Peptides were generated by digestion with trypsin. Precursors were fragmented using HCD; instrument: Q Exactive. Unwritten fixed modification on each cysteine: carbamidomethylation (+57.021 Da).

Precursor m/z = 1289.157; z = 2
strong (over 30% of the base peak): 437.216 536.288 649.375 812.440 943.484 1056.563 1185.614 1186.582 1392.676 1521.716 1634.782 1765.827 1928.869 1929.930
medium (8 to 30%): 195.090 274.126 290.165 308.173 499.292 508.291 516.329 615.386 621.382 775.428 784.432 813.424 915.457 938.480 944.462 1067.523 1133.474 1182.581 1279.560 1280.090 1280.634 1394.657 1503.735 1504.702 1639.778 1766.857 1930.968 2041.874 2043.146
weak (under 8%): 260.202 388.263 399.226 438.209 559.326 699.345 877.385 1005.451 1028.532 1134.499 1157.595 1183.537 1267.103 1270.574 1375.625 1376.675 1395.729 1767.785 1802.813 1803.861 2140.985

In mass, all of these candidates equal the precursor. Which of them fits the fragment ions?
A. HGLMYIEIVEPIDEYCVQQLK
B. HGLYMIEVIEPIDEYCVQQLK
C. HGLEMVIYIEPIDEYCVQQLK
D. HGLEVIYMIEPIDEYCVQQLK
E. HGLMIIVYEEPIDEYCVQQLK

Select D (HGLEVIYMIEPIDEYCVQQLK).

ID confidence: very strong
Interpreted peaks: 195.090: b2 | 260.202: y2 | 290.165: b3-18 | 308.173: b3 | 388.263: y3 | 399.226: GLEV internal | 437.216: b4 | 499.292: y4-17 | 508.291: a5 | 536.288: b5 | 615.386: y5 | 649.375: b6 | 775.428: y6 | 812.440: b7 | 938.480: y7 | 943.484: b8 | 1056.563: b9 | 1067.523: y8 | 1185.614: b10 | 1280.634: precursor-17(2+) | 1392.676: y11 | 1395.729: b12 | 1503.735: y12-18 | 1504.702: y12-17 | 1521.716: y12 | 1634.782: y13 | 1639.778: b14 | 1765.827: y14